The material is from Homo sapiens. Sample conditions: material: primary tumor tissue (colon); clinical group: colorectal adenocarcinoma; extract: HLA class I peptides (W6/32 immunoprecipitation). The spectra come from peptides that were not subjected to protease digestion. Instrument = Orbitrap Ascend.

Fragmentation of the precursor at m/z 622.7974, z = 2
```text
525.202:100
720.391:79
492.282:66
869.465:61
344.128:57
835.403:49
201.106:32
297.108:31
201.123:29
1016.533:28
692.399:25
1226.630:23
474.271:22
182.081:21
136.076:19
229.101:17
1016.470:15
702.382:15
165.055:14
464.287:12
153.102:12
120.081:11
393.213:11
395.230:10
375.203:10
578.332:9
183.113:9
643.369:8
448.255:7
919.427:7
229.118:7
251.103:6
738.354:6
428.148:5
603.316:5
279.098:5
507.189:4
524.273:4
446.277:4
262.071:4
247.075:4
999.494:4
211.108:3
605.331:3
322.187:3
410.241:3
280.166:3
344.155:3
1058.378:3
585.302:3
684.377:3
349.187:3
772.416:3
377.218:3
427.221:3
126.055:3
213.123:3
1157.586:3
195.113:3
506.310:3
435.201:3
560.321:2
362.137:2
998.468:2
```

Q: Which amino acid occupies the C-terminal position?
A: Tyrosine, Y.

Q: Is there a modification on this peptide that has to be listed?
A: None to report.

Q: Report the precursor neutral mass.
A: (m/z − 1.00728) × 2 = 1243.580 Da.

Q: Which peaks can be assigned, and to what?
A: 182.08 y1 +Y; 297.11 y2 +D; 428.15 y3 +M; 525.20 y4 +P; 919.43 y8; 1016.47 y9 +P; 229.12 b2 +EV; 720.39 b7; 279.10 y2-H2O; 507.19 y4-H2O; 998.47 y9-H2O; 211.11 b2-H2O; 603.32 b6-H2O; 702.38 b7-H2O; 201.12 a2; 692.40 a7; 344.13 int PMD; 393.21 int PPPT; 395.23 int PPTV; 492.28 int PPPTV; 136.08 immonium Y

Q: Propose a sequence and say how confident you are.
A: EVPPPTVPMDY (prob. 0.99)
Probable co-eluting peptide: EVFPEHLARF, charge 2, m/z 622.83; its peaks: 322.19 y2; 506.31 y4; 643.37 y5; 869.47 y7; 1016.53 y8